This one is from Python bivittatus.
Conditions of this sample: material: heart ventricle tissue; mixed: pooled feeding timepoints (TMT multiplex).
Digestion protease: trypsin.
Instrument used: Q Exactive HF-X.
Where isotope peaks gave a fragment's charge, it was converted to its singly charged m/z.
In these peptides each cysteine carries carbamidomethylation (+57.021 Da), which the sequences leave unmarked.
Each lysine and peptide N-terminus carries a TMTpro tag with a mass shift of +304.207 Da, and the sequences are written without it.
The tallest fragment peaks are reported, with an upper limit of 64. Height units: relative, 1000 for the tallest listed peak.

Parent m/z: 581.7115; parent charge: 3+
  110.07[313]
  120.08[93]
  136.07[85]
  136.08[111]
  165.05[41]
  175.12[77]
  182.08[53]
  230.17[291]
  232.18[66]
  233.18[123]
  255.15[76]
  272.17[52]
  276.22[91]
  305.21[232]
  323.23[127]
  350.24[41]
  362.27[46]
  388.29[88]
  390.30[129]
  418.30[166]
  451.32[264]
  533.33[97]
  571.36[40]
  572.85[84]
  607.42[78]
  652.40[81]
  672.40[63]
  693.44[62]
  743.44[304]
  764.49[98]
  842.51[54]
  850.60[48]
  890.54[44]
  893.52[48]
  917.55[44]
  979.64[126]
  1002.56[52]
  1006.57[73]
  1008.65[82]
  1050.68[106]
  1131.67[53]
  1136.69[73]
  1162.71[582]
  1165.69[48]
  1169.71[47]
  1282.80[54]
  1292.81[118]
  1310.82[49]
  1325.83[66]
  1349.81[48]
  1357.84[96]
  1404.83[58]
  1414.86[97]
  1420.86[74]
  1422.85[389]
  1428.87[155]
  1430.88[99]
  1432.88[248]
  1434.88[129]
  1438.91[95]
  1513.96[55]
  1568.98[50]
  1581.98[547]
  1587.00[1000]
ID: LKEALEK
Probability: 0.50
Could also be: LKEAIEK [0.30]; IKEAIEK [0.05]; IKEALEK [0.05]
Measured neutral mass: 1742.113 Da
Fragment annotation under the best match: 305.21 [cleaved tag], 390.30 [a1], 418.30 [b1], 451.32 [y1], 693.44 [y3], 764.49 [y4], 850.60 [b2], 893.52 [y5], 979.64 [b3], 1050.68 [b4], 1292.81 [b6], 1325.83 [y6]